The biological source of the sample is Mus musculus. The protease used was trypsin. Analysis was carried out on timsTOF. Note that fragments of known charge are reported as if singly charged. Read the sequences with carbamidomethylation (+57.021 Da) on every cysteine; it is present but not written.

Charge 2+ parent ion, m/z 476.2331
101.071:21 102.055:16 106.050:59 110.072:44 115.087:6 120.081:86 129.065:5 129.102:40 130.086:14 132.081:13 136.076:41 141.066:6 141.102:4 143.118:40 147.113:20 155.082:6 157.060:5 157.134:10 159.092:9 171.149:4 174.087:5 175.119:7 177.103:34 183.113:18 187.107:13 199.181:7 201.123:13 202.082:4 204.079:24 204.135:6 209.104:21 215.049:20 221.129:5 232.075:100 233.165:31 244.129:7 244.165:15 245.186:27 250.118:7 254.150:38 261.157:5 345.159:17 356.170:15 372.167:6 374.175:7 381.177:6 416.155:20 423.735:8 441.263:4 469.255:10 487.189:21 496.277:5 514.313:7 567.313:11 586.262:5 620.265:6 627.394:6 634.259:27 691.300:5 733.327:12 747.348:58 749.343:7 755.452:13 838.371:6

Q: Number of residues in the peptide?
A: The peptide has 8 residues.

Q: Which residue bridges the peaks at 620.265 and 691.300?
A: Observed difference: 71.035. Matching residue: alanine (A). Residue mass: 71.037.

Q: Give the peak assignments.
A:
106.05,y1
110.07,H immonium
120.08,F immonium
136.08,Y immonium
187.11,y2-18
233.17,a2
261.16,b2
356.17,internal FAH
372.17,internal AHY
374.18,b6(2+)
416.16,internal HYD
441.26,a4
469.26,b4
487.19,internal AHYD
620.27,y5
691.30,y6
747.35,b6
838.37,y7

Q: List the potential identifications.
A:
1) IFAHYDVS	secure, 99%

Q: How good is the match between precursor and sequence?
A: Theory gives m/z 476.2322; the error is then +2.0 ppm.

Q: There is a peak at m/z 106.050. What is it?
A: Assignment for m/z 106.050: y1, i.e. the last residue (S), charge 1+.